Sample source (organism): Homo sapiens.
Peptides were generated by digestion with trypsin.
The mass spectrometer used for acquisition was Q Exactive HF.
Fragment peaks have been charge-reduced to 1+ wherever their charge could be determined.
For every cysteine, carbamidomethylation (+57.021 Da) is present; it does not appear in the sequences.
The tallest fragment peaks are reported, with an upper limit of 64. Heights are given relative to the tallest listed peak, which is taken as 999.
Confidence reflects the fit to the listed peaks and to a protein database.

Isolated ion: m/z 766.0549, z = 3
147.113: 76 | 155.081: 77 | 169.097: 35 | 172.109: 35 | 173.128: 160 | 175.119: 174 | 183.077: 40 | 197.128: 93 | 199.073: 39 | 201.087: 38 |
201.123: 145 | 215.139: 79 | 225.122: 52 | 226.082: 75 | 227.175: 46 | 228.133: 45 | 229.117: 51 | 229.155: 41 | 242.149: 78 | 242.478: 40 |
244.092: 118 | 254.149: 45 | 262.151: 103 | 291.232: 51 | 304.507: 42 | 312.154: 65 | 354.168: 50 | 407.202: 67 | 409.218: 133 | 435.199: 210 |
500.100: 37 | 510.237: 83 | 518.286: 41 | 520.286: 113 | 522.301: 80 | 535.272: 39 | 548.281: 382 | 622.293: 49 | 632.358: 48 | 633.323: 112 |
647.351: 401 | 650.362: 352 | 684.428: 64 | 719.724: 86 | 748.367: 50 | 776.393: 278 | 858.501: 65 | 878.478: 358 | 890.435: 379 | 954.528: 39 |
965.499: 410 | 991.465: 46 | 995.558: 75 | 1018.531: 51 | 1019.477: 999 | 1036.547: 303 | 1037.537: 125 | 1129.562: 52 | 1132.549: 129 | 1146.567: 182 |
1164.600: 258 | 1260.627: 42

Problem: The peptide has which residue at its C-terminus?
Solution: Arginine, written R.

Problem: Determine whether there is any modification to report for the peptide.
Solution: Yes, the peptide has cyclisation to pyroglutamate on the N-terminus.

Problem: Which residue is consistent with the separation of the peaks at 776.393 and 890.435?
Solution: Observed 114.042, residue mass 114.043, matched to asparagine (N).

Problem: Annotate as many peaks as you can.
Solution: 175.119 is y1 +R, 262.151 is y2 +S, 409.218 is y3 +F, 522.301 is y4 +I, 650.362 is y5 +Q, 878.478 is y7 +ID, 965.499 is y8 +S, 1036.547 is y9 +A, 1164.600 is y10 +Q, 199.073 is b2 +[Gln->pyro-Glu]-QS, 435.199 is b4 +VH, 548.281 is b5 +I, 647.351 is b6 +V, 776.393 is b7 +E, 890.435 is b8 +N, 1019.477 is b9 +E, 510.237 is b9^2+, 1132.549 is b10 +I, 1260.627 is b11 +Q, 748.367 is y6-17, 1018.531 is y9-18, 622.293 is b11-17^2+, 407.202 is a4, 520.286 is a5, 173.128 is SI-28 internal, 201.123 is SI internal, 226.082 is EN-18 internal, 229.117 is VE internal, 242.149 is IQ internal, 244.092 is EN internal

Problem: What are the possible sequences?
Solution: [Gln->pyro-Glu]-QSVHIVENEIQASIDQIFSR (prob. 99%)

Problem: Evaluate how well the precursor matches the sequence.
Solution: Error in ppm: -2.9 (calculated m/z 766.0571).

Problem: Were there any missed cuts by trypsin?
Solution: There are none.

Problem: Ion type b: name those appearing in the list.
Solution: b2, b4, b5, b6, b7, b8, b9, b10 and b11.